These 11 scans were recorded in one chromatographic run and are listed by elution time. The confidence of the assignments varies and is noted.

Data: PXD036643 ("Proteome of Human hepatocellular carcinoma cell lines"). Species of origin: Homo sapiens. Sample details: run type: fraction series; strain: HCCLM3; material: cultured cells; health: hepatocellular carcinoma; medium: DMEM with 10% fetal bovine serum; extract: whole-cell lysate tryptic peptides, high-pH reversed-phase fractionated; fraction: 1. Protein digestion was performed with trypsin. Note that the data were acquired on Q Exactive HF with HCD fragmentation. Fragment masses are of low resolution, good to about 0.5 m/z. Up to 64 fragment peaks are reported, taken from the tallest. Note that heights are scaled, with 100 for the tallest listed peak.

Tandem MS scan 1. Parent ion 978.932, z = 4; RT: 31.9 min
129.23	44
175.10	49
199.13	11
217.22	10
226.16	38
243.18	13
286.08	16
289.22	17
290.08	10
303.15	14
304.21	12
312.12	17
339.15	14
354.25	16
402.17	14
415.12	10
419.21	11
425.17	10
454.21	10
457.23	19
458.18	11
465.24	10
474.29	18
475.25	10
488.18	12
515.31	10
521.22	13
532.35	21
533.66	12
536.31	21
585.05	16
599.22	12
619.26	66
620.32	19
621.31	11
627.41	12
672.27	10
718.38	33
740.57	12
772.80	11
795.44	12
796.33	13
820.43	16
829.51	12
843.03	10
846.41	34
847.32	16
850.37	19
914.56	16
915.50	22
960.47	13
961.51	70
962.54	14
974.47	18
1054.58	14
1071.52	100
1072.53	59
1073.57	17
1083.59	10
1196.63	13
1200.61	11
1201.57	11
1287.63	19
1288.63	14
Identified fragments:
175.10 y1+ +R
312.12 y2+ +H
475.25 y3+ +Y
532.35 y4+ +G
619.26 y5+ +S
718.38 y6+ +V
846.41 y7+ +Q
974.47 y8+ +Q
1071.52 y9+ +P
1200.61 y10+ +E
1287.63 y11+ +S
961.51 y17++
457.23 b4+
795.44 b7+ +PQI
1083.59 b9+ +C[Carbamidomethyl]Q
1196.63 b10+ +L
536.31 b5-H2O+ or y9++
620.32 y5+ isotope
847.32 y7+ isotope
1072.53 y9+ isotope
1201.57 y10+ isotope
1288.63 y11+ isotope
Candidate peptides: {"KEAKPQIC[Carbamidomethyl]QLSESSDSSDSESDSESEPQQVSGYHR with an M+1 precursor": "confident, 99%"}
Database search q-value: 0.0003

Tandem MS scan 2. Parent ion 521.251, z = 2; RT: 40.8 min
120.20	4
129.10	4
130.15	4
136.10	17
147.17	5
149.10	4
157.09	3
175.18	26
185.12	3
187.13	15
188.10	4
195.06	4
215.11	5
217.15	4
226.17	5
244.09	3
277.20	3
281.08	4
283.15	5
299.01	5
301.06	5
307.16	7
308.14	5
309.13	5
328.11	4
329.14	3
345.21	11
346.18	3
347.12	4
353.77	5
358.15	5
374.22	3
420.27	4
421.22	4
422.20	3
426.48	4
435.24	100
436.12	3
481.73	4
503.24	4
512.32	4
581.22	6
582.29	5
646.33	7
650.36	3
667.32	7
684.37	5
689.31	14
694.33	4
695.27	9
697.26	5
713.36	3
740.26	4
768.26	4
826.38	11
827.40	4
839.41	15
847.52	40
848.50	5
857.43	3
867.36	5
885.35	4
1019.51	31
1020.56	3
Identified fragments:
175.18 y1+ +R
345.21 y3+ +AV
684.37 y6+ +PLE
847.52 y7+ +Y
195.06 b2+ +GD[Cation:Na]
358.15 b3+ +Y
697.26 b6+ +PLE
768.26 b7+ +A
867.36 b8+ +V
157.09 y1-H2O+
667.32 y6-NH3+
839.41 a8+
136.10 Y immonium
848.50 y7+ isotope
Candidate peptides: {"GDYPLEAVR with a sodium ion in place of a proton (+21.982 Da); the site is not settled": "fairly confident, 90%"}

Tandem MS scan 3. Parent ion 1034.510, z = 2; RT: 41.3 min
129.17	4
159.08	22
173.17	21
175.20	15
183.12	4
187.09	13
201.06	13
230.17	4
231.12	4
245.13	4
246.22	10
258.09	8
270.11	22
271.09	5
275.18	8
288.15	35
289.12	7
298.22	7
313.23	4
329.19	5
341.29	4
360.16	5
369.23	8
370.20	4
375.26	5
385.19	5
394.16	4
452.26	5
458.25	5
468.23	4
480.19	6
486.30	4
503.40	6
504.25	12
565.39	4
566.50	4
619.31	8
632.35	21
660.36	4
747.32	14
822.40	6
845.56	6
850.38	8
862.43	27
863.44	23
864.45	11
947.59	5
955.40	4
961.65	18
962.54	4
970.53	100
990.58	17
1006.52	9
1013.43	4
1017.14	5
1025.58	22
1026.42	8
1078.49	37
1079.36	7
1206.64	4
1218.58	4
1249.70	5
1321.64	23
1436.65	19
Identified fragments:
503.40 y4+
632.35 y5+ +E
747.32 y6+ +D
862.43 y7+ +D
990.58 y8+ +K
1218.58 y10+ +LD
201.06 b2+ +SI
329.19 b3+ +Q
480.19 b4+ +E[Cation:Na]
850.38 b7+ +IQE
1078.49 b9+ +LD
1206.64 b10+ +K
1321.64 b11+ +D
1436.65 b12+ +D
961.65 b16++
129.17 y1-H2O+
486.30 y4-NH3+
183.12 b2-H2O+
173.17 a2+
452.26 a4+
565.39 a5+
822.40 a7+
1025.58 precursor-H2O++
1079.36 b9+ isotope
Candidate peptides: {"SIQEIQELDKDDESLRK + a sodium ion in place of a proton (+21.982 Da) (site open)": "fairly confident, 90%"}

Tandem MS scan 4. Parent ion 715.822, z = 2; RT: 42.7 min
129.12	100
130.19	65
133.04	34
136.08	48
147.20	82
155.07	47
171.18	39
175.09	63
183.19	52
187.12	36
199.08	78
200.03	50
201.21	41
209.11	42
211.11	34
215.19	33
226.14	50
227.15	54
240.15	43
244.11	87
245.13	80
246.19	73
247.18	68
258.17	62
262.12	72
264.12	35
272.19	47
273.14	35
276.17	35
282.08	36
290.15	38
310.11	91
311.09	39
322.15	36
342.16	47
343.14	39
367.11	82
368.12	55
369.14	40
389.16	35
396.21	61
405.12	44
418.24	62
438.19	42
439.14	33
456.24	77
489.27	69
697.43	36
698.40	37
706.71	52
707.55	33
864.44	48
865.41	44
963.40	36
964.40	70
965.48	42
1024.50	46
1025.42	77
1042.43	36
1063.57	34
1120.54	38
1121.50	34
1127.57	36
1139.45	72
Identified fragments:
147.20 y1+ +K
276.17 y2+ +E
389.16 y3+ +L
1024.50 y8+
1139.45 y9+ +D
1042.43 b8+
129.12 y1-H2O+
264.12 a2+
706.71 precursor-H2O++
136.08 Y immonium
Candidate peptides: {"QYDQEIENLEK with a sodium ion in place of a proton (+21.982 Da) (unlocalised)": "leaning, 70%", "M[Oxidation]YEDKTEELEK": "doubtful, 5%"}
The evidence is split between these peptides.

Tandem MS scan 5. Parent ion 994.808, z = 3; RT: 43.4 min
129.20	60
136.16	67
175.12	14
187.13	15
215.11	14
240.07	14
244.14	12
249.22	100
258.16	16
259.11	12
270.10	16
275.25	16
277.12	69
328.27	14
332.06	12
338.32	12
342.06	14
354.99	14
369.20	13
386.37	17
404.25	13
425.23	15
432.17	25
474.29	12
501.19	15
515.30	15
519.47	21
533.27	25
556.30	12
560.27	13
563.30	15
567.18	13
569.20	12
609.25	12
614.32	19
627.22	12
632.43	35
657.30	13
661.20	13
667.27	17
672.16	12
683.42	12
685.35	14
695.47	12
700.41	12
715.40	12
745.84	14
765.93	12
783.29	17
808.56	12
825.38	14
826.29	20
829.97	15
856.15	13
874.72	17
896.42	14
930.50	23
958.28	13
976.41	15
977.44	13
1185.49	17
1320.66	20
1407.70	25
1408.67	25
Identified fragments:
275.25 y2+ +KK
404.25 y3+ +E
533.27 y4+ +E
632.43 y5+ +V
1320.66 y11+
1407.70 y12+ +S
277.12 b2+ +YL
129.20 y1-H2O+
515.30 y4-H2O+
930.50 b18-H2O++
249.22 a2+
825.38 y14++ or y23-H2O+++
136.16 Y immonium
1408.67 y12+ isotope
Candidate peptides: {"YLVDGTKPNAGSEEISSEDDELVEEKK with an M+1 precursor": "fairly confident, 90%"}
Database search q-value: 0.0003

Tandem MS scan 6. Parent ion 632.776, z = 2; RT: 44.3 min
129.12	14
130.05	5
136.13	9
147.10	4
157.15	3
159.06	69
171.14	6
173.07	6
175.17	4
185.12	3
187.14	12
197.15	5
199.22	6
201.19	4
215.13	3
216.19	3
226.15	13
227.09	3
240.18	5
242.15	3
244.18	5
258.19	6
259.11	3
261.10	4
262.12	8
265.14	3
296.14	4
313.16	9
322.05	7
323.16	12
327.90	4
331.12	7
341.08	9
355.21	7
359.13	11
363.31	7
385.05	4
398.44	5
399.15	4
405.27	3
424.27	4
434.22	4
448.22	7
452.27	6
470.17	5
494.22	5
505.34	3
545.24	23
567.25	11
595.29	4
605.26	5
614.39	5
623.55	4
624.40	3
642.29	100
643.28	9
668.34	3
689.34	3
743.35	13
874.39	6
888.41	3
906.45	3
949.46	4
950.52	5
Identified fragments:
448.22 y4+
545.24 y5+ +P
642.29 y6+ +P
743.35 y7+ +T
906.45 y8+ +Y
359.13 b3+ +N[Deamidated]GW
888.41 y8-H2O+
341.08 b3-H2O+
605.26 b5-H2O+
331.12 a3+
494.22 a4+
136.13 Y immonium
159.06 W immonium
643.28 y6+ isotope
Candidate peptides: {"N[Deamidated]GWYTPPKEDG": "fairly confident, 95%"}
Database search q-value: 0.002

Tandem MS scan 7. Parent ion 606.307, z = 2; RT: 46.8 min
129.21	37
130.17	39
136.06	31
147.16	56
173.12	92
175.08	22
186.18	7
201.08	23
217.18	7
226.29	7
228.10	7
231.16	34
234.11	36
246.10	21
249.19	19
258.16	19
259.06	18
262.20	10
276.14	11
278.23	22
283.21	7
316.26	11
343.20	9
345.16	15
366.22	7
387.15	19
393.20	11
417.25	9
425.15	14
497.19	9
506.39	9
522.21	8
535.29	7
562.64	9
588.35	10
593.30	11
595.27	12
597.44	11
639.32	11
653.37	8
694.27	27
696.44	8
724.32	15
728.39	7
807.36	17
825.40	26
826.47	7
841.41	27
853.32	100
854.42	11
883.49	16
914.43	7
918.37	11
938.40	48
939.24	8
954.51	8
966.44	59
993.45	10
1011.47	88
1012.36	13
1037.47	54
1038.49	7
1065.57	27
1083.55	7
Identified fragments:
147.16 y1+ +K
246.10 y2+ +V
841.41 y7+
954.51 y8+ +L
1011.47 y9+ +G
506.39 y9++
201.08 b2+ +SL
258.16 b3+ +G
595.27 b6+ +LSD[Cation:Na]
724.32 b7+ +E
853.32 b8+ +E
966.44 b9+ +I
1065.57 b10+ +V
228.10 y2-H2O+
993.45 y9-H2O+
173.12 a2+
343.20 a4+
825.40 a8+
597.44 precursor-H2O++
854.42 b8+ isotope
1012.36 y9+ isotope
Candidate peptides: {"SLGLSDEEIVK + a sodium ion in place of a proton (+21.982 Da) (site open)": "fairly confident, 90%"}

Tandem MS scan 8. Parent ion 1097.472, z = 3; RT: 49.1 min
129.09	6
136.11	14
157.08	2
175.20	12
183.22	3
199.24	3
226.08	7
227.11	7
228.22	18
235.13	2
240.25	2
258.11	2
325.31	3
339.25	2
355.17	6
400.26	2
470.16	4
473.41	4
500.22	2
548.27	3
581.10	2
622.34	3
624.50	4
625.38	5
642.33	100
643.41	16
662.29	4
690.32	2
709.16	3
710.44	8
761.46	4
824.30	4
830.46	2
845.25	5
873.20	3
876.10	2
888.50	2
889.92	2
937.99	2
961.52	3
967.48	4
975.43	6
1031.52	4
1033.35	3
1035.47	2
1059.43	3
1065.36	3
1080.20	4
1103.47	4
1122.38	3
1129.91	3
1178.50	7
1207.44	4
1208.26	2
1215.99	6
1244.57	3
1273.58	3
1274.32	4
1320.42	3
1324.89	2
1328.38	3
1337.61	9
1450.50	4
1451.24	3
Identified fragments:
175.20 y1+ +R
642.33 y5+
888.50 y7+ +MD
975.43 y8+ +S
1337.61 y11+ +NTF
1215.99 y21++
1273.58 y22++ +D
129.09 b2+ +AG
228.22 b3+ +V
1059.43 b10+
157.08 y1-H2O+
400.26 y3-NH3+
625.38 y5-NH3+
1031.52 a10+
136.11 Y immonium
643.41 y5+ isotope
Candidate peptides: {"AGVYPEKDQAENEDGAQENTFSMDPQLER + a sodium ion in place of a proton (+21.982 Da) (site open)": "tentative, 40%"}

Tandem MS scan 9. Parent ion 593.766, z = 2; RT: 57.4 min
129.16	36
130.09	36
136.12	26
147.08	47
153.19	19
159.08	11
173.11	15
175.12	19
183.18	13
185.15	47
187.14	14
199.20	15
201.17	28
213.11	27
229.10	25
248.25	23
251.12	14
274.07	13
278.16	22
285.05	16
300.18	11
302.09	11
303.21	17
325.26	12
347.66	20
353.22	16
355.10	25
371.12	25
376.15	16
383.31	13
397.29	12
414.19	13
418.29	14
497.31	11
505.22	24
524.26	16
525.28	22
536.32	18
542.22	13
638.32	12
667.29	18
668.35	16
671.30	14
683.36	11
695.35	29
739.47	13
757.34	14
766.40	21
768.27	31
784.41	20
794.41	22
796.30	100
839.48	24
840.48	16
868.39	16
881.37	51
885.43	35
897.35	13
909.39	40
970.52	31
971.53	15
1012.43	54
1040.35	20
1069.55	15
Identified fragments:
147.08 y1+ +K
278.16 y2+ +M
542.22 y4+ +E[Cation:Na]L
671.30 y5+ +E
784.41 y6+ +L
885.43 y7+ +T
536.32 y9++ +GE
173.11 b2+ +DG
302.09 b3+ +E
796.30 b7+
909.39 b8+ +L
1040.35 b9+ +M
129.16 y1-H2O+
130.09 y1-NH3+
524.26 y4-H2O+
525.28 y4-NH3+
766.40 y6-H2O+
868.39 y7-NH3+
274.07 a3+
Candidate peptides: {"DGETLEELMK plus a sodium ion in place of a proton (+21.982 Da), site not determined": "fairly confident, 90%"}

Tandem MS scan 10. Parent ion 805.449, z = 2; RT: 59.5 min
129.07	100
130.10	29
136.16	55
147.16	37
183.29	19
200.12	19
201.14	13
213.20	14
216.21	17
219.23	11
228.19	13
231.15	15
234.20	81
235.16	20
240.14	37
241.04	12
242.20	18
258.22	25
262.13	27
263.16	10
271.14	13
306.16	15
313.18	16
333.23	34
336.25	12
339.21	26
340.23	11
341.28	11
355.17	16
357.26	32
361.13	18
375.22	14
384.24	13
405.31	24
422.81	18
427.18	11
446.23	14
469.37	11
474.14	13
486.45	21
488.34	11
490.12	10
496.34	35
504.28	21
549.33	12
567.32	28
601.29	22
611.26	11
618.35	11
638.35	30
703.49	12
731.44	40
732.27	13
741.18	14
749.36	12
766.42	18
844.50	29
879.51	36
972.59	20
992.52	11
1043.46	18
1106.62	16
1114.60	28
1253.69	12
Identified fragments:
147.16 y1+ +K
234.20 y2+ +S
333.23 y3+ +V
496.34 y4+ +Y
567.32 y5+ +A
638.35 y6+ +A
766.42 y7+ +Q
879.51 y8+ +L
992.52 y9+ +I
1106.62 y10+ +N
1253.69 y11+ +F
258.22 b2+ +KE
357.26 b3+ +V
504.28 b4+ +F
618.35 b5+ +N
731.44 b6+ +I
844.50 b7+ +L
422.81 b7++
972.59 b8+ +Q
1043.46 b9+ +A
1114.60 b10+ +A
129.07 y1-H2O+
549.33 y5-H2O+
749.36 y7-NH3+
240.14 b2-H2O+
339.21 b3-H2O+
601.29 b5-NH3+
703.49 a6+
136.16 Y immonium
732.27 b6+ isotope
Candidate peptides: {"KEVFNILQAAYVSK": "confident, 99%"}
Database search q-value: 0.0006

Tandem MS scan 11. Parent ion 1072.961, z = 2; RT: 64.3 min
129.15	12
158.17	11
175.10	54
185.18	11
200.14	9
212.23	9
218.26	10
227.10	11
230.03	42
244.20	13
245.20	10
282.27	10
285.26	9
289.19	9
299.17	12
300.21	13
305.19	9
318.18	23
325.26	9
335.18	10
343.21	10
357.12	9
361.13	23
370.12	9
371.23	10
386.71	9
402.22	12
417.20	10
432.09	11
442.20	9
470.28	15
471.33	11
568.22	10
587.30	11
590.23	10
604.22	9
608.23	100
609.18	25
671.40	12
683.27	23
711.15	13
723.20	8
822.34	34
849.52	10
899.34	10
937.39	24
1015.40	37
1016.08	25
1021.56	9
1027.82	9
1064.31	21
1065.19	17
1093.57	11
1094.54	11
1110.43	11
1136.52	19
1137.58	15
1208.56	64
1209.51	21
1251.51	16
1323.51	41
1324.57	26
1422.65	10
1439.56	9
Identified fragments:
175.10 y1+ +R
335.18 y2+ +C[Carbamidomethyl]
608.23 y5+ +SSV
723.20 y6+ +D
822.34 y7+ +V
937.39 y8+ +D
1015.40 y18++
230.03 b2+ +DN
361.13 b3+ +M
432.09 b4+ +A
711.15 b6+ +QE[Cation:Na]
1093.57 b10+
1208.56 b11+ +D
1323.51 b12+ +D
1422.65 b13+ +V
318.18 y2-NH3+
417.20 y3-NH3+
590.23 y5-H2O+
683.27 a6+
609.18 y5+ isotope
1209.51 b11+ isotope
1324.57 b12+ isotope
Candidate peptides: {"DNMAQEGVILDDVDSSVC[Carbamidomethyl]R with a sodium ion in place of a proton (+21.982 Da) (unlocalised)": "fairly confident, 90%"}